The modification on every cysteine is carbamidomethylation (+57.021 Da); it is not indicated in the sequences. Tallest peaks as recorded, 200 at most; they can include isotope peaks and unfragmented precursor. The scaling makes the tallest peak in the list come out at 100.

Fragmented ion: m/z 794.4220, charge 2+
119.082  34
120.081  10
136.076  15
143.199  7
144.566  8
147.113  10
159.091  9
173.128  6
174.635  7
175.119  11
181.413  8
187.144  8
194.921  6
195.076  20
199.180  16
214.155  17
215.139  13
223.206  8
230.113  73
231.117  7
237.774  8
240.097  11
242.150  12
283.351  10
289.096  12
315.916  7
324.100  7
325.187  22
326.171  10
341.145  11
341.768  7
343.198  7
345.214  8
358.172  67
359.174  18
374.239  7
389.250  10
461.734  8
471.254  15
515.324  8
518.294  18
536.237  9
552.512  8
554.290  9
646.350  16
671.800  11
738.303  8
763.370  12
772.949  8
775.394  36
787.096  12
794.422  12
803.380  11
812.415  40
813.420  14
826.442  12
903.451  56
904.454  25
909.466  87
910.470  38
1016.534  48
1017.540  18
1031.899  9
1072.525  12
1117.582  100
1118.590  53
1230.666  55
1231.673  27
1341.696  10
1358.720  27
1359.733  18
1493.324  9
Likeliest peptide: TQQITLQEQEITR, probability 99%
Modified residues: none
Molecular formula: C66H114N20O25
Precursor mass error: +1.9 ppm
Backbone bonds with an ion: 10 of 12
Precursor neutral mass: 1586.829 Da
Order not fixed by the main ion series: T1-Q2, I11-T12
Fragment ions:
m/z 1117.582: y9
m/z 230.113: b2
m/z 358.172: b3
m/z 903.451: y7
m/z 1230.666: y10
m/z 1118.590: y9 13C
m/z 1016.534: y8
m/z 775.394: y6
m/z 1358.720: y11
m/z 1231.673: y10 13C
m/z 904.454: y7 13C
m/z 325.187: internal QIT-H2O
m/z 1017.540: y8 13C
m/z 1359.733: y11 13C
m/z 518.294: y4
m/z 359.174: b3 13C
m/z 214.155: internal QI-CO
m/z 646.350: y5
m/z 471.254: b4
m/z 215.139: internal IT
m/z 242.150: internal QI
m/z 794.422: precursor²⁺
m/z 175.119: y1
m/z 341.145: b3-NH3
m/z 389.250: y3
m/z 1341.696: y11-NH3
m/z 554.290: b5-H2O
m/z 187.144: internal IT-CO
m/z 343.198: internal QIT
m/z 231.117: b2 13C
Likely interfering peptide: LLQCYPPPEDGAVK [z=2] - y1 147.113, y4 374.239, y8 812.415, y9 909.466, y10 1072.525

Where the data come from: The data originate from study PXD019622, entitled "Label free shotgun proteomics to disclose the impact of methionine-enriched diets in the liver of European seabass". In terms of species, the sample is from Dicentrarchus labrax. Experimental condition: material: liver; time: 85 days of feeding. Protein cleavage by trypsin. Acquisition was done on Q Exactive.